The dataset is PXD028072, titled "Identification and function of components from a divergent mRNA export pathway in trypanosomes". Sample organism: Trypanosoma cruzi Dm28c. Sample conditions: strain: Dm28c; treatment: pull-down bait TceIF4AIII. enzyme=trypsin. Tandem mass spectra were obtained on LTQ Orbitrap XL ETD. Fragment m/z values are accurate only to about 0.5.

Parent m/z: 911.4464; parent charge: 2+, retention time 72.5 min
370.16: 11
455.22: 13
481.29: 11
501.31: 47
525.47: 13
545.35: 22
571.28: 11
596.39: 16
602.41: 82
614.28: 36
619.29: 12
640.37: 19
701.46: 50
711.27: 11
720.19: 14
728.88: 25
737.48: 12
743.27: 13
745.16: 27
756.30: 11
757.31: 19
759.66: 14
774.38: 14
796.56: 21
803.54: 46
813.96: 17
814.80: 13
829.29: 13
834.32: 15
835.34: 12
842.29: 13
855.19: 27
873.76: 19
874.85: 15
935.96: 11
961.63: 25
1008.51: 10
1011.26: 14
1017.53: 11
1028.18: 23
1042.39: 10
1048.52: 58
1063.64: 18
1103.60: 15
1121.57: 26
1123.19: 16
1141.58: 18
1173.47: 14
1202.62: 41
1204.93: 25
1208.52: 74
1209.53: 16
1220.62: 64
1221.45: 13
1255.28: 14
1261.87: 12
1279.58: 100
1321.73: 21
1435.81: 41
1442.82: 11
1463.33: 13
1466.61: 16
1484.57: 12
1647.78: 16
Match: DTVAGVAC[+57.0215]SFLVTYYR (secure, 99%)
Modified residues: carbamidomethylation on C8
Explained intensity: 61%
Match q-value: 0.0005
Measured neutral mass: 1820.878 Da
Stretches of unproven order: D1-T2, V3-A4, G5-V6
Peak labels: 1279.58 -> y10, 602.41 -> y4, 1208.52 -> y9, 1220.62 -> b12, 1048.52 -> y8, 701.46 -> y5, 501.31 -> y3, 803.54 -> y14²⁺, 1435.81 -> y12, 1202.62 -> b12-H2O, 614.28 -> b7, 1121.57 -> b11, 961.63 -> y7, 796.56 -> y6-H2O, 1321.73 -> b13, 640.37 -> y10²⁺, 1647.78 -> b15, 596.39 -> b7-H2O, 1466.61 -> b14-H2O, 1209.53 -> y9 isotope, 1103.60 -> b11-H2O, 774.38 -> b8, 1221.45 -> b12 isotope, 1484.57 -> b14, 756.30 -> b8-H2O, 1008.51 -> b10